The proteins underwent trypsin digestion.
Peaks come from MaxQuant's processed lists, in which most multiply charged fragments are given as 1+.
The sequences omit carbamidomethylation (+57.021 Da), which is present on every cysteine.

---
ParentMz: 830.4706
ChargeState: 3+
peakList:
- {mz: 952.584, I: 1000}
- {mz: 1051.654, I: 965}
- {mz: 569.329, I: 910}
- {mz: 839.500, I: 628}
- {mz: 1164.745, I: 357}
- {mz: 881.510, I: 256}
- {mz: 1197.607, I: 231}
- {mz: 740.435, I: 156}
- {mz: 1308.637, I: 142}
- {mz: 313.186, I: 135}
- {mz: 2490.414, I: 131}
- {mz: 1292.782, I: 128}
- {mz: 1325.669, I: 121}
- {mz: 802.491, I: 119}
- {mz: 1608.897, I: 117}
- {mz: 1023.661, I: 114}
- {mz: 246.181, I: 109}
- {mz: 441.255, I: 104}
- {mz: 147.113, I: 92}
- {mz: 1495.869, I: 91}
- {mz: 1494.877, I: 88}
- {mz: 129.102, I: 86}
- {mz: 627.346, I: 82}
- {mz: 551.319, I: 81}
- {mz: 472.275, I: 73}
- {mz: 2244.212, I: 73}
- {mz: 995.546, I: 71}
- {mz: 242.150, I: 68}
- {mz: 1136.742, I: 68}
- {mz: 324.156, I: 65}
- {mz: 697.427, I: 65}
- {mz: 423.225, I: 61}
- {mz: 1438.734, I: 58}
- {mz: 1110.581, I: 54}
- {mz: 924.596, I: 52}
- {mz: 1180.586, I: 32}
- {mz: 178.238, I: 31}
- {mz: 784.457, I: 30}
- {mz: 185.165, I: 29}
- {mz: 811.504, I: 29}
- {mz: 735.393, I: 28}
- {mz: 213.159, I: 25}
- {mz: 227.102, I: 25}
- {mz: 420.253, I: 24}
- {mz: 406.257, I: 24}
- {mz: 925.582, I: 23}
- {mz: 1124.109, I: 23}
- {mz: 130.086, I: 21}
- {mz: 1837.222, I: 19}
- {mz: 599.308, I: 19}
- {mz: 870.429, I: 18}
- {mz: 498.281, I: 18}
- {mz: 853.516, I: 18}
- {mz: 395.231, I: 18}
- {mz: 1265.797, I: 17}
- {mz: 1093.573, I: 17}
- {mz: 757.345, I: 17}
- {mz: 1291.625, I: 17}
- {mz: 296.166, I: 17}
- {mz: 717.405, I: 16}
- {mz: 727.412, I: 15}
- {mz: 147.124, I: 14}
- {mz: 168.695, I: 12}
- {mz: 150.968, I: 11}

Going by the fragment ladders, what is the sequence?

The precursor is at m/z 830.4706, its charge is 3+, and its neutral mass is 2488.390 Da.

Here is the y series, read from the C-terminus and starting from water plus a proton (19.018):
y1 147.113: +128.095 = K
y2 246.181: +99.068 = V
y4 472.275: +226.094 = possibly E + P (order not shown)
y5 569.329: +97.054 = P
y6 697.427: +128.098 = K
y7 784.457: +87.030 = S
y8 881.510: +97.053 = P
y9 995.546: +114.036 = N
y10 1110.581: +115.035 = D
y11 1197.607: +87.026 = S
y12 1325.669: +128.062 = Q
Interval from the last y ion to the full peptide (MH+): 1163.73 = residues not identified by this step

Take a proton (1.007) as the start and read the b series from the N-terminus:
b(n) 627.346: +626.339 = residues not identified by this step
b(n) 740.435: +113.089 = L/I
b(n) 839.500: +99.065 = V
b(n) 952.584: +113.084 = L/I
b(n) 1051.654: +99.070 = V
b(n) 1164.745: +113.091 = L/I
b(n) 1608.897: +444.152 = residues not identified by this step
b(n) 2244.212: +635.315 = residues not identified by this step
From the final b ion to the full peptide (MH+, water subtracted): 227.17 = possibly K + V (order not shown)

Reading, N- to C-terminus: [626.339]LVLVLQSDNPSKP[226.094]VK (unresolved stretches are given as masses). Leu and Ile weigh the same, so both are written L.

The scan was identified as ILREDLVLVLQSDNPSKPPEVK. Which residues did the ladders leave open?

ILRED accounts for the 626.339 gap (calc. 626.339).
PE accounts for the 226.094 gap (calc. 226.095).
Peptide mass: 2488.390 Da (calculated).

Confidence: secure, 99%
Matched peaks: 129.102 -> y1-H2O; 130.086 -> y1-NH3; 147.113 -> y1; 185.165 -> LV-CO internal; 213.159 -> LV internal; 227.102 -> PE internal; 242.150 -> LQ internal; 246.181 -> y2; 313.186 -> PSK internal; 324.156 -> PPE internal; 420.253 -> b7(2+); 423.225 -> PPEV internal; 441.255 -> y8(2+); 472.275 -> y4; 498.281 -> y9(2+); 551.319 -> y5-H2O; 569.329 -> y5; 599.308 -> y11(2+); 627.346 -> b5; 697.427 -> y6; 740.435 -> b6; 784.457 -> y7; 811.504 -> a7; 839.500 -> b7; 881.510 -> y8; 952.584 -> b8; 995.546 -> y9; 1023.661 -> a9; 1051.654 -> b9; 1110.581 -> y10; 1136.742 -> a10; 1164.745 -> b10; 1180.586 -> y11-NH3; 1197.607 -> y11; 1292.782 -> b11; 1308.637 -> y12-NH3; 1325.669 -> y12; 1608.897 -> b14; 2244.212 -> b20